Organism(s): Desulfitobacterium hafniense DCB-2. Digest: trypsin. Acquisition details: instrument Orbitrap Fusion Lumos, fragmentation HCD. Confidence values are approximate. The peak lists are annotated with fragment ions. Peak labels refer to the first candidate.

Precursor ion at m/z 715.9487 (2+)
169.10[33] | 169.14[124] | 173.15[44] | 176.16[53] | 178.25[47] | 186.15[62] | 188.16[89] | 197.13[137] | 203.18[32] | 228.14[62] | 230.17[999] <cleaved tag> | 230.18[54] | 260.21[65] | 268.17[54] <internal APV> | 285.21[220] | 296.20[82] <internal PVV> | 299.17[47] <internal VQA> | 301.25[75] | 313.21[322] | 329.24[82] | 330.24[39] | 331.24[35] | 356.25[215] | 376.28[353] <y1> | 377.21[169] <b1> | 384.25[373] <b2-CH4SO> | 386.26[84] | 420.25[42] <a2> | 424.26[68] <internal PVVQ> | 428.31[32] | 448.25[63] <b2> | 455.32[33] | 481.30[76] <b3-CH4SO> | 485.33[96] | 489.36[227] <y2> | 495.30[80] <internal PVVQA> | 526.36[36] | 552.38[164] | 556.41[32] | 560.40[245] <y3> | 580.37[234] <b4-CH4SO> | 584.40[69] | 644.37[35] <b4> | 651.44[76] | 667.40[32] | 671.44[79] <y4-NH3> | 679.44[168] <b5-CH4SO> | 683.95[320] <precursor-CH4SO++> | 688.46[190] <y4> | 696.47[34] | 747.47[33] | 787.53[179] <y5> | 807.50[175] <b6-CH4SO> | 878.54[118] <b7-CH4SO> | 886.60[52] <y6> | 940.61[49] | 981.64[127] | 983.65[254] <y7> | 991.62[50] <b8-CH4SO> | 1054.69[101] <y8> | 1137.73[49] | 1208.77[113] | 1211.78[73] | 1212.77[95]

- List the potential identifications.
  [TMT6plex]-M[Oxidation]APVVQALK[TMT6plex] [0.99]

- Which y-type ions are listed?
  y1, y2, y3, y4, y5, y6, y7 and y8.

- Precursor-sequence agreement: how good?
  By calculation the m/z is 715.9439, which means an error of +6.7 ppm.